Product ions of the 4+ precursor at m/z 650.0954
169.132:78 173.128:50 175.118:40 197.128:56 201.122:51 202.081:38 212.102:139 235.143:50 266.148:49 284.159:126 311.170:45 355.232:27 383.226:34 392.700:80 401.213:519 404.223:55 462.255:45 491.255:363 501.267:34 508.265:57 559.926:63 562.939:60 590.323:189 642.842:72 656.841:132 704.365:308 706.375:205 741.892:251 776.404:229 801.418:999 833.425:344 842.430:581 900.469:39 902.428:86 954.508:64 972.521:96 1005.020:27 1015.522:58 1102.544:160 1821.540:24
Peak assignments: y1 (175.118) | y3 (404.223) | y4 (491.255) | y5 (590.323) | y6 (704.365) | y7 (801.418) | y7 2+ (401.213) | b3 (284.159) | b4 (383.226) | b6 2+ (311.170) | b9 (972.521) | b12 2+ (656.841) | b13 2+ (706.375) | b14 2+ (741.892) | b16 2+ (842.430) | y7-NH3 2+ (392.700) | b3-H2O (266.148) | b9-H2O (954.508) | b15-H2O 2+ (776.404) | b16-H2O 2+ (833.425) | a4 (355.232) | PV-CO internal (169.132) | VT-CO internal (173.128) | PV internal (197.128) | VT internal (201.122) | SN internal (202.081) | PN internal (212.102)
Top hit: SPVVTHLTHPGWVASNLPNVSQTR - firm, 99%
PTMs: none; Calculated mass: 2596.3510 Da; Mass error: +0.6 ppm; Bond coverage: 14 of 23; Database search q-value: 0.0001; Organism: Mycolicibacterium smegmatis; Residues the ladder does not order: S1-V3, T5-H6, L7-H9, P10-W12, S15-N16, Q22-T23

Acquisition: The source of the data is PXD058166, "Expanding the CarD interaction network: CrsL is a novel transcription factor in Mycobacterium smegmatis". The biological material was derived from Mycolicibacterium smegmatis. Experimental condition: material: cells; genotype: ApeB-FLAG; treatment: anhydrotetracycline induction; dose: 10 ng/mL anhydrotetracycline; time: stationary phase (24 h); medium: Middlebrook 7H9 with 0.2% glycerol and 0.05% Tween 80; extract: anti-FLAG immunoprecipitation eluate. The protease used was trypsin. The peptide ions were fragmented by HCD; the mass spectrometer was Orbitrap Fusion Lumos.